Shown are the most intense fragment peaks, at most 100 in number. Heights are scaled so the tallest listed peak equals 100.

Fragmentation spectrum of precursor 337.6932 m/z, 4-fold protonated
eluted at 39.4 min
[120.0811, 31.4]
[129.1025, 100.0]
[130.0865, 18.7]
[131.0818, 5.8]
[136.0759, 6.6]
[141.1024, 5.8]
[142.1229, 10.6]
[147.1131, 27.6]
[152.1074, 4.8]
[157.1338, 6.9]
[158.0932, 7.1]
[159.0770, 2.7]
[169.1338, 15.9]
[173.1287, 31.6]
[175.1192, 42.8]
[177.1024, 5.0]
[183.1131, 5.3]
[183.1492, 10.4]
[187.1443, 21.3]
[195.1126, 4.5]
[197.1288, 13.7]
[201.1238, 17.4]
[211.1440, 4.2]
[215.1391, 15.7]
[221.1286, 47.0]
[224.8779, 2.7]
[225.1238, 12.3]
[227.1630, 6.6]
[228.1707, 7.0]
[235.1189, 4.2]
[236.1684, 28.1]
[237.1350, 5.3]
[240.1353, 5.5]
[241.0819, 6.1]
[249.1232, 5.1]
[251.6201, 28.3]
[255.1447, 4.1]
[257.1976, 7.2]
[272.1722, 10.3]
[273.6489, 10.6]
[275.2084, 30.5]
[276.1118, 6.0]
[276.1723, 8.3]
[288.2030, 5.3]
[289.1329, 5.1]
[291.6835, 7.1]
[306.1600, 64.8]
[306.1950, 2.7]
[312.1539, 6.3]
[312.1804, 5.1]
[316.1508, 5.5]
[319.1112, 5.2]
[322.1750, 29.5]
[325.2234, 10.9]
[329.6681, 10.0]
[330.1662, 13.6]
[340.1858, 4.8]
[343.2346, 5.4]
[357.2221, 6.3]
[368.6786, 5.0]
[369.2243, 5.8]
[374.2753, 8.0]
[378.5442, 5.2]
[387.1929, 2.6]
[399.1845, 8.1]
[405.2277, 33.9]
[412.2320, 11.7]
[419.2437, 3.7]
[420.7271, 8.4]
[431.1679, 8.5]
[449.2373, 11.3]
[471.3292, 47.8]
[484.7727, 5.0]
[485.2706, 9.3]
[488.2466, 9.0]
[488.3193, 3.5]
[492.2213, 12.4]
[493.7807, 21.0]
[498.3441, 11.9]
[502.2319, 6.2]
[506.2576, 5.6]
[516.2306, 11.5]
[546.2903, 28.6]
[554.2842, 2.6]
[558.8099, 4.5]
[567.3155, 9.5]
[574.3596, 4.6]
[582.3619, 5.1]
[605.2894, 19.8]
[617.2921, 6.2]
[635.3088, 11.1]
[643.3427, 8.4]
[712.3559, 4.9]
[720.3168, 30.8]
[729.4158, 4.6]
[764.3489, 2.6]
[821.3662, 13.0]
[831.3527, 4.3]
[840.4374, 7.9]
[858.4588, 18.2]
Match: ITFKEEEPVKK
Certainty: firm, 99%
Mods: none
Molecular formula: C62H102N14O19
Monoisotopic mass: 1346.7446 Da
Bond coverage: 9 of 10
Neutral mass: 1346.744 Da
Marked peaks: y1-H2O 129.1025, y4 471.3292, imm. F 120.0811, y2 275.2084, y4++ 236.1684, y1 147.1131, a2 187.1443, y8++ 493.7807, y1-NH3 130.0865, y7 858.4588, b2 215.1391, b2-H2O 197.1288, y10+++ 412.2320, int. KEEE 516.2306, int. PVK 325.2234, y9++ 567.3155, y8-NH3++ 485.2706, y7-H2O++ 420.7271, y3 374.2753, y2-H2O 257.1976, y5-H2O++ 291.6835, y9+++ 378.5442, y5-H2O 582.3619, y8-H2O++ 484.7727, y6 729.4158

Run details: Source organism: Homo sapiens. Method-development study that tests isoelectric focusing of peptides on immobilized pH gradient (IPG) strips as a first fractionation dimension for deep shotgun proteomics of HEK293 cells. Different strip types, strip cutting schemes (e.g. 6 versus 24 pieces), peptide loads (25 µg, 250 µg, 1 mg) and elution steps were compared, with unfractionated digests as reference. These are HCD spectra.